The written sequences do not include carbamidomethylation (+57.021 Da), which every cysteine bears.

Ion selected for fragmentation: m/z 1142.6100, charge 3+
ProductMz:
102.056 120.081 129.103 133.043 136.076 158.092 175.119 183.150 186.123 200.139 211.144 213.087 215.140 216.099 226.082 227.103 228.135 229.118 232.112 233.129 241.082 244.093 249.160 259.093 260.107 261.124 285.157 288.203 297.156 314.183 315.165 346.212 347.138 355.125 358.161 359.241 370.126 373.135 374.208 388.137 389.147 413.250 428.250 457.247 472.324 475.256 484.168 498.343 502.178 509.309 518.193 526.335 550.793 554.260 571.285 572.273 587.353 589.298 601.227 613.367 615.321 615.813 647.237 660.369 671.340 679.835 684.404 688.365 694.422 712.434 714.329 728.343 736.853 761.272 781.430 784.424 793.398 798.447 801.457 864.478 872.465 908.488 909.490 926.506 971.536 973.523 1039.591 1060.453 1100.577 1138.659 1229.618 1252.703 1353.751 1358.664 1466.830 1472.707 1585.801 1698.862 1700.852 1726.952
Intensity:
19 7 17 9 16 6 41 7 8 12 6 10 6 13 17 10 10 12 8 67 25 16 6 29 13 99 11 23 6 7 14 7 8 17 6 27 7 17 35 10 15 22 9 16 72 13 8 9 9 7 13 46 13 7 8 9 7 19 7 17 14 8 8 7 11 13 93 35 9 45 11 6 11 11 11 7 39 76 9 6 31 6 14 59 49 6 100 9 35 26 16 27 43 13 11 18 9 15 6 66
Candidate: KGQVLSVCVEEENIIPYITNVLQNPDLALR with an M+1 precursor
Certainty: 90%
Cleavages seen: 27 of 29
Protein match: Clathrin heavy chain 1 (CLTC, Q00610)
Residues: 321-350
Taxon: Homo sapiens
Order taken from the database: K1-G2, P16-Y17
Explained peaks: 102.056 is E immonium, 133.043 is C(cam) immonium, 136.076 is Y immonium, 158.092 is y(1)-NH3, 175.119 is y(1), 183.150 is internal IP-CO, 186.123 is b(2), 200.139 is internal QV-CO, 211.144 is internal IP, 213.087 is internal PD, 215.140 is internal IT, 216.099 is internal TN, 226.082 is internal EN-H2O, 228.135 is internal QV, 229.118 is internal VE, 232.112 is internal VC-CO, 233.129 is internal PY-CO, 241.082 is internal EE-H2O, 244.093 is internal EN, 259.093 is internal EE, 260.107 is internal VC, 261.124 is internal PY, 285.157 is internal GQV, 288.203 is y(2), 297.156 is b(3)-NH3, 314.183 is b(3), 315.165 is internal TNV, 347.138 is internal SVC, 355.125 is internal EEN-H2O, 358.161 is internal VEE, 359.241 is y(3), 370.126 is internal EEE-H2O, 373.135 is internal EEN, 374.208 is internal IPY, 388.137 is internal EEE, 389.147 is internal CVE, 413.250 is b(4), 428.250 is internal QVLS, 472.324 is y(4), 475.256 is internal PYIT, 498.343 is a(5), 502.178 is internal EEEN, 509.309 is b(5)-NH3, 518.193 is internal CVEE, 526.335 is b(5), 550.793 is b(10)^2, 587.353 is y(5), 589.298 is internal PYITN, 613.367 is b(6), 679.835 is b(12)^2, 684.404 is y(6), 688.365 is internal PYITNV, 694.422 is b(7)-H2O, 712.434 is b(7), 728.343 is b(13)-NH3^2, 736.853 is b(13)^2, 793.398 is b(14)^2, 798.447 is y(7), 872.465 is b(8), 908.488 is y(8)-H2O, 909.490 is y(8)-H2O isotope, 926.506 is y(8), 971.536 is b(9), 1039.591 is y(9), 1100.577 is b(10), 1138.659 is y(10), 1229.618 is b(11), 1252.703 is y(11), 1353.751 is y(12), 1358.664 is b(12), 1466.830 is y(13), 1472.707 is b(13), 1585.801 is b(14), 1698.862 is b(15), 1726.952 is y(15)

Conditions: The sample derives from Homo sapiens. Recorded for this sample: material: peripheral blood mononuclear cells; treatment: inflammatory stimulation; extract: cytoplasmic protein fraction; method: Q Exactive, shotgun LC-MS/MS. Protease used: trypsin. Fragmentation used: HCD.